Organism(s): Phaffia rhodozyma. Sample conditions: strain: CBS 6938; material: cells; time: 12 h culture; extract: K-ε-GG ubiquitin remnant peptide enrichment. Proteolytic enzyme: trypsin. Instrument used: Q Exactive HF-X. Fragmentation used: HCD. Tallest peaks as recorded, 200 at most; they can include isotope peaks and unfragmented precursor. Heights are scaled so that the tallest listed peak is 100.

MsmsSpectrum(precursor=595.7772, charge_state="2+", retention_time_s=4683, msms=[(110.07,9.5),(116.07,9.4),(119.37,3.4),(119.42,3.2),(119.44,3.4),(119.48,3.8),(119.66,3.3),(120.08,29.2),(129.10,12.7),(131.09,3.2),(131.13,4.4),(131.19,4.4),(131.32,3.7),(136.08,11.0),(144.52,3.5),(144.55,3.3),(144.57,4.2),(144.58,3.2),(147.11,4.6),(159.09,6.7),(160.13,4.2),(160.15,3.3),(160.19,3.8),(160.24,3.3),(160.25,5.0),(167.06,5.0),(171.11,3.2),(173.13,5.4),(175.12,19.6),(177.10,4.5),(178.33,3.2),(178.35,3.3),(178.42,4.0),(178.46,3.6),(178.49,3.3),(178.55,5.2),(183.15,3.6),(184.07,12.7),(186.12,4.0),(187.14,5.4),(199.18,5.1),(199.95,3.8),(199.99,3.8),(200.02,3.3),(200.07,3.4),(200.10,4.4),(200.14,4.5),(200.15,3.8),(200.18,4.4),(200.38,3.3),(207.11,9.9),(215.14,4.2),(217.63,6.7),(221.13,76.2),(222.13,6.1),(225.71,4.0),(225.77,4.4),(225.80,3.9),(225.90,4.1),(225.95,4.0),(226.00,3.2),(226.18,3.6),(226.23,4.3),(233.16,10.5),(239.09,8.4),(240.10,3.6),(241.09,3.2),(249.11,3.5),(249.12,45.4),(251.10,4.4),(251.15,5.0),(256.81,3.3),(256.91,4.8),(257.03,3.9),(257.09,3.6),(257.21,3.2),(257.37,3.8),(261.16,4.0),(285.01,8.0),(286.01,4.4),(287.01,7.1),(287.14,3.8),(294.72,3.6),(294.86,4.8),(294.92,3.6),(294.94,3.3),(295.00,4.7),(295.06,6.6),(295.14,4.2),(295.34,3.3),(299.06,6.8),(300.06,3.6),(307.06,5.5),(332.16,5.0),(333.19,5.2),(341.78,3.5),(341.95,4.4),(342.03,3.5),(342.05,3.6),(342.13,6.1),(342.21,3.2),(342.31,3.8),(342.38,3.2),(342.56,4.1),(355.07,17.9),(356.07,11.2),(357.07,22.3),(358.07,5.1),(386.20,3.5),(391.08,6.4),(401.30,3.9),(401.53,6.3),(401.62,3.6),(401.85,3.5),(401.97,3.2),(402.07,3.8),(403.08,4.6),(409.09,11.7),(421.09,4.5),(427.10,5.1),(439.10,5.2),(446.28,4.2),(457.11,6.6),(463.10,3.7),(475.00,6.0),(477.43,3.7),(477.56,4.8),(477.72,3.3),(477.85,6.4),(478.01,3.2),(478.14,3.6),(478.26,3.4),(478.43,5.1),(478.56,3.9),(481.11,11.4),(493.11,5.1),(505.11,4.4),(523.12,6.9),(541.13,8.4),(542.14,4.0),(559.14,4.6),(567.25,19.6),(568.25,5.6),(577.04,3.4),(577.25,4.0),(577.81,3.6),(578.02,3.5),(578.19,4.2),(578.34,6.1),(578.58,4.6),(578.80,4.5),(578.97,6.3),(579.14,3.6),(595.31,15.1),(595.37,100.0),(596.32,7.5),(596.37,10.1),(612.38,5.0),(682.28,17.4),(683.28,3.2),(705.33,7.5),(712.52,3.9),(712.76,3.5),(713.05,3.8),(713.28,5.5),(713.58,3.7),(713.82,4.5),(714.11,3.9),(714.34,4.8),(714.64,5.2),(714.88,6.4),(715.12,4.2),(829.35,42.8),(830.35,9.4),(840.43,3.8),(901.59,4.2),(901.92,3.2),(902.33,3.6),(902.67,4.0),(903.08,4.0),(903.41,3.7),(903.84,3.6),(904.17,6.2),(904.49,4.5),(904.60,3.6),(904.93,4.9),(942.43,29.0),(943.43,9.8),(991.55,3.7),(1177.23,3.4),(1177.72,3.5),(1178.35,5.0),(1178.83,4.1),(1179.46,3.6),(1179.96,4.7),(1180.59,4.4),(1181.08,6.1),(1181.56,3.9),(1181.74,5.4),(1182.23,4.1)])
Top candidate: TFIFDYNDR (99%)
Modified residues: none | Calculated mass: 1189.5404 Da | Explained intensity: 24% | Backbone bonds with an ion: 5 of 8 | Protein: Ste11alpha protein (A0A0F7SRD2) | Protein's organism: Phaffia rhodozyma | Residues the ladder does not order: T1-F2, Y6-D8
Explained peaks:
a2+ 221.13
b2+ 249.12
y6+ 829.35
immonium F 120.08
y7+ 942.43
y4+ 567.25
y1+ 175.12
y5+ 682.28
immonium Y 136.08
y7+ 13C 943.43
y6+ 13C 830.35
a2+ 13C 222.13
y4+ 13C 568.25
y5+ 13C 683.28